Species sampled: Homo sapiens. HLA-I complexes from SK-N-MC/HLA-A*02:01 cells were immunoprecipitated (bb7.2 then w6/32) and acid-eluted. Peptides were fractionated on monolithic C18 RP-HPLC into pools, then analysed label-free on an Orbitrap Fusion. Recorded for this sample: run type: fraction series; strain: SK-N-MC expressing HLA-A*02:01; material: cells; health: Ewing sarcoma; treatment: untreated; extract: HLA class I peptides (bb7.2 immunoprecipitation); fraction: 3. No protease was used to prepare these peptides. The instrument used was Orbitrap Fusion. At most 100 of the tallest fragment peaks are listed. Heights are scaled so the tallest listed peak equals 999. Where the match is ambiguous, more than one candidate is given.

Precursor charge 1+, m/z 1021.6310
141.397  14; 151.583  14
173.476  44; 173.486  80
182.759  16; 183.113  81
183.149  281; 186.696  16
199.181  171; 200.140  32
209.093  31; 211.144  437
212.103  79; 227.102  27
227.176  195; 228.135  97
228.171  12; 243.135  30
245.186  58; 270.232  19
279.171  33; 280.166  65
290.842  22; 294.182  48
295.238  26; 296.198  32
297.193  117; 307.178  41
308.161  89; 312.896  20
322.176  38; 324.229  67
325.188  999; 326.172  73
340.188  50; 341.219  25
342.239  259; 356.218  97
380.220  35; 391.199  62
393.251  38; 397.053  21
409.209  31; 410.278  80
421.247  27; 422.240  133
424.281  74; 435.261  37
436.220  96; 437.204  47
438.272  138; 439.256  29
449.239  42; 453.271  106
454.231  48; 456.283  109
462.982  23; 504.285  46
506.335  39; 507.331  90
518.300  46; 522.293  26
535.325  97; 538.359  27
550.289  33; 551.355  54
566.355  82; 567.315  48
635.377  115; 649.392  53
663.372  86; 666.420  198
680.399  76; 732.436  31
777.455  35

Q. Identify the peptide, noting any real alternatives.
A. {"ILEPLNPLL": "almost certain"}

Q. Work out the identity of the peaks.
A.
245.186 → y2
342.239 → y3
456.283 → y4
666.420 → y6
227.176 → b2
356.218 → b3
453.271 → b4
566.355 → b5
680.399 → b6
777.455 → b7
324.229 → y3-H2O
438.272 → y4-H2O
439.256 → y4-NH3
649.392 → y6-NH3
435.261 → b4-H2O
663.372 → b6-NH3
199.181 → a2
538.359 → a5
322.176 → int LEP-H2O
325.188 → int PLN
340.188 → int LEP
422.240 → int PLNP
454.231 → int EPLN
535.325 → int PLNPL

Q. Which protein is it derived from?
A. General transcription factor 3C polypeptide 3 (GTF3C3, Q9Y5Q9), residues 401 to 409.

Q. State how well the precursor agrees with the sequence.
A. The calculated m/z equals 1021.6292; accordingly, the error equals +1.8 ppm.